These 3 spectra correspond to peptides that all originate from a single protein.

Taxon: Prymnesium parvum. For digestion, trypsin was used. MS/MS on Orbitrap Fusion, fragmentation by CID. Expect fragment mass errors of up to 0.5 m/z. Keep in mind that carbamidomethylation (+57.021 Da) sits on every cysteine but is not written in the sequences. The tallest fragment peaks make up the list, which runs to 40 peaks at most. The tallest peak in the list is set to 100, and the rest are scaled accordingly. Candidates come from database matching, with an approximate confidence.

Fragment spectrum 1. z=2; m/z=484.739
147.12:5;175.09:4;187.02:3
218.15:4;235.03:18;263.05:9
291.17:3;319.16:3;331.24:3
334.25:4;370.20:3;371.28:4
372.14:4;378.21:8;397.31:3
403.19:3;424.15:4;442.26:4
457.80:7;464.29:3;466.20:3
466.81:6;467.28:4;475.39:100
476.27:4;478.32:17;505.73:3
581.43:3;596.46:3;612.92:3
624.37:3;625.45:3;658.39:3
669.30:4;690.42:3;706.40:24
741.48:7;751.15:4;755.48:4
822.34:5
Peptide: DFDM[+15.9949]LLAK (high, 98%)
Fragment assignments: 147.12 is y1 | 218.15 is y2 | 331.24 is y3 | 706.40 is y6 | 263.05 is b2 | 378.21 is b3 | 822.34 is b7 | 235.03 is a2 | 475.39 is precursor-H2O^2

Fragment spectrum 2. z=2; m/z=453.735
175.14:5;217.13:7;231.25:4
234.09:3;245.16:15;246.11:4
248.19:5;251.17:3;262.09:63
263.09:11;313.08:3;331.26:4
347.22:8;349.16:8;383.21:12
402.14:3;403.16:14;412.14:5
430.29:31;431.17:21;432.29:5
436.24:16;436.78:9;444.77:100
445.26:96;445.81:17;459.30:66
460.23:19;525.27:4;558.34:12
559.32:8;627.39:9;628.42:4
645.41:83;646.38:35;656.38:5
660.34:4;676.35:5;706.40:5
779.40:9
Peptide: FNSVPNTK (high, 99%)
Fragment assignments: 248.19 is y2 | 459.30 is y4 | 558.34 is y5 | 645.41 is y6 | 262.09 is b2 | 349.16 is b3 | 627.39 is y6-H2O | 245.16 is b2-NH3 | 331.26 is b3-H2O | 430.29 is b4-H2O | 234.09 is a2 | 444.77 is precursor-H2O^2 | 460.23 is y4+i | 646.38 is y6+i

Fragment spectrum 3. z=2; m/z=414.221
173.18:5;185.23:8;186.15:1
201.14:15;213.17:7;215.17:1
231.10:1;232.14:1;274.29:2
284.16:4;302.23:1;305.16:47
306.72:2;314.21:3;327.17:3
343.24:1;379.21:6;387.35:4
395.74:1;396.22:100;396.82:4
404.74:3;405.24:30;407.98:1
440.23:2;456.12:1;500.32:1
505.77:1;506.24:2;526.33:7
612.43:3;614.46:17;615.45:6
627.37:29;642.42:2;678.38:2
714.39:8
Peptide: ISTFFGR (high, 99%)
Fragment assignments: 232.14 is y2 | 379.21 is y3 | 526.33 is y4 | 627.37 is y5 | 314.21 is y5^2 | 714.39 is y6 | 201.14 is b2 | 305.16 is y5-H2O^2 | 284.16 is b3-H2O | 173.18 is a2 | 405.24 is precursor-H2O^2

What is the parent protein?
Heat shock protein 70 (AB1Y20_014530, A0AB34IAS9).

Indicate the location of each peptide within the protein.
DFDMLLAK (234-241), ISTFFGR (356-362), FNSVPNTK (442-449).

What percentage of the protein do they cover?
The protein has 851 residues and they cover 23 of them (3%).